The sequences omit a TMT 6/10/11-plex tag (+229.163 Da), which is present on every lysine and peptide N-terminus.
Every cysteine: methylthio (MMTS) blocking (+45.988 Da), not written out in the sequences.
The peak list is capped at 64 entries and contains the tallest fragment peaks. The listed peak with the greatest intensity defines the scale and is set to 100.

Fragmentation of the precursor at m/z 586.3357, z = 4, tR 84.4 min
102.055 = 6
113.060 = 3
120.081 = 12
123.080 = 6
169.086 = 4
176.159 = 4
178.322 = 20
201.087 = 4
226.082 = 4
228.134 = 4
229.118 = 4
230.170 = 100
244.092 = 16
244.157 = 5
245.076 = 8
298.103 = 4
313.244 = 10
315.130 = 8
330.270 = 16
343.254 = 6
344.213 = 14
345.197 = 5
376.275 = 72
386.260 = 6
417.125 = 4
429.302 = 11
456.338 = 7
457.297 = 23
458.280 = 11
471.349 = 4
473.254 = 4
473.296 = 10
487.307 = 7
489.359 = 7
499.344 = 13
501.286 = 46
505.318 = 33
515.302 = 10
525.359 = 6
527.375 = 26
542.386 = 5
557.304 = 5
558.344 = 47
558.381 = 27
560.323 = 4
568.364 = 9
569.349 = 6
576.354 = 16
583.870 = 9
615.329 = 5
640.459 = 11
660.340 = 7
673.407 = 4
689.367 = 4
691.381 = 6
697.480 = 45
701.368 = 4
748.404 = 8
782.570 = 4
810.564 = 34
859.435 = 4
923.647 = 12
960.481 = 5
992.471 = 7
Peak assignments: 376.275 y(1) +K, 505.318 y(2) +Q[+0.9840], 576.354 y(3) +A, 691.381 y(4) +D, 748.404 y(5) +G, 992.471 y(7) +DE, 343.254 b(1) +I, 456.338 b(2) +L, 527.375 b(3) +A, 640.459 b(4) +I, 697.480 b(5) +G, 810.564 b(6) +L, 923.647 b(7) +I, 487.307 y(2)-H2O, 558.344 y(3)-H2O, 859.435 y(6)-H2O, 782.570 a(6), 244.092 int. GDA, 315.130 int. NEA, 417.125 int. DEGD, 102.055 E immonium, 230.170 whole tag
Peptide call: ILAIGLINEALDEGDAQ[+0.9840]K (confidence 0.99)
PTMs: deamidation on Q17; Chemical formula: C98[13C]8H178N22[15N]2O34; Calculated monoisotopic mass: 2341.3146 Da; Mass error: -0.4 ppm; Bonds covered: 13 of 17; Taxon: Mus musculus

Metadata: Organism of origin: Mus musculus. Sample conditions: strain: C57BL/6J; material: quadriceps muscle; extract: TiO2 phosphopeptide enrichment (acetyl-lysine flow-through); sex: female; mixed groups: young, aged, aged + Corylin, pooled reference. Proteins were digested with trypsin. Source instrument: Orbitrap Fusion Lumos.